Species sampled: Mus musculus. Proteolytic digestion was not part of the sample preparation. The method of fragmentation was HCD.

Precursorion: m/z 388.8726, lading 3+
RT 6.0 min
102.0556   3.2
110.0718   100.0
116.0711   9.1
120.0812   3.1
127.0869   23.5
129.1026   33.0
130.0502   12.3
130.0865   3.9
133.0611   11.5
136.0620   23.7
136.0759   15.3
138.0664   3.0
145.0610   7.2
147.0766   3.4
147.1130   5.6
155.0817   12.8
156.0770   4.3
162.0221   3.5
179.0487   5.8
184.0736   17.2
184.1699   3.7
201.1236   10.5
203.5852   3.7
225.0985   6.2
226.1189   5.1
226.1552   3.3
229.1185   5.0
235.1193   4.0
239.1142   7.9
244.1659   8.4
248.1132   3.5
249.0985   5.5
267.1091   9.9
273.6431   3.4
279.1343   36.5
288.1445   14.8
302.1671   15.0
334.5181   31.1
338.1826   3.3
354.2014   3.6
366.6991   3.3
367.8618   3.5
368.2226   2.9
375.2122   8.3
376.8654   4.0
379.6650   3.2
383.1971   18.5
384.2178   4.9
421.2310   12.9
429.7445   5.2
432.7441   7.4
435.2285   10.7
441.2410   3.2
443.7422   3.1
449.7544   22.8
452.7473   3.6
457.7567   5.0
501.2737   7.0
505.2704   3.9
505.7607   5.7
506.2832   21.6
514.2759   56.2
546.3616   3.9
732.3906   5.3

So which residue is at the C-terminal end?
Y, that is, tyrosine.

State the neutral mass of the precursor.
Taking the proton mass 1.00728 off the m/z and then multiplying by 3 gives 1163.596 Da.

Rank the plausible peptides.
HEVARRHPY
Estimated confidence: 98%

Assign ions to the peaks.
102.0556 immonium E, 110.0718 immonium H, 136.0759 immonium Y, 201.1236 internal-EV-CO, 229.1185 internal-EV, 235.1193 internal-HP, 239.1142 a(2), 249.0985 b(2)-H2O, 267.1091 b(2), 279.1343 y(2), 338.1826 a(3), 366.6991 b(6)-NH3++, 375.2122 b(6)++, 383.1971 precursor-NH3+++, 435.2285 b(7)-NH3++, 441.2410 y(7)-NH3++, 443.7422 b(7)++, 449.7544 y(7)++, 505.2704 y(8)-H2O++, 505.7607 y(8)-NH3++, 514.2759 y(8)++, 732.3906 b(6)-NH3

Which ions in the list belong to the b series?
b2, b6 and b7.

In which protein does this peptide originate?
Albumin (Alb, P07724), residues 164 to 172.